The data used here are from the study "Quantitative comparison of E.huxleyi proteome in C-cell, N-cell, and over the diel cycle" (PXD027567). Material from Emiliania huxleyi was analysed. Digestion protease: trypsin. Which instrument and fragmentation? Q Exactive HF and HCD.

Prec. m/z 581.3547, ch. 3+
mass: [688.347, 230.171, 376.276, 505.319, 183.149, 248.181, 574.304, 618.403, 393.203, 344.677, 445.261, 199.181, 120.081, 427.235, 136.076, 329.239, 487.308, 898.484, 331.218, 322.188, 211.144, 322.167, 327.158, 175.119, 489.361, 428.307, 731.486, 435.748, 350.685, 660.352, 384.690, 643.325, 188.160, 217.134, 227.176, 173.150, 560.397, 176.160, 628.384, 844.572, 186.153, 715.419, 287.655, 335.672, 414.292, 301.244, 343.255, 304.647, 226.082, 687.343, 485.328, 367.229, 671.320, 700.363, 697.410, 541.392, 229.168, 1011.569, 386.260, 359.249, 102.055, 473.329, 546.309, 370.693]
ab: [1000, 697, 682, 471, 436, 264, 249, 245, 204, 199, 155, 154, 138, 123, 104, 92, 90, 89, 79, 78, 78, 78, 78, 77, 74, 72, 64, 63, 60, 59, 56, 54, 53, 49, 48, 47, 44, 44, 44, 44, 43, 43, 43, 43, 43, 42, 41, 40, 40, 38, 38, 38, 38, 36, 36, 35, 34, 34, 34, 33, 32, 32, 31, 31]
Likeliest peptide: [+229.1629]-TNENPILLLEK[+229.1629]
Confidence: 99%
Also possible: none in contention
Molecular formula: C73[13C]8H138N16[15N]2O23; Calculated monoisotopic mass: 1741.0391 Da; Error: +1.8 ppm; Explained intensity: 63%; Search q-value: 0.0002; Organism: Emiliania huxleyi; Neutral mass: 1741.042 Da; Residues the ladder does not order: P5-I6
Fragment matches: {"b4": 688.347, "whole tag": 230.171, "y1": 376.276, "y2": 505.319, "internal PI-CO": 183.149, "b3": 574.304, "y3": 618.403, "b2": 445.261, "internal IL-CO": 199.181, "y2-H2O": 487.308, "b6": 898.484, "b1": 331.218, "internal PI": 211.144, "y4": 731.486, "a4": 660.352, "internal IL": 227.176, "y5": 844.572, "b4-NH3": 671.320, "y10-H2O++": 697.410, "b7": 1011.569, "y1-NH3": 359.249, "immonium E": 102.055, "a3": 546.309}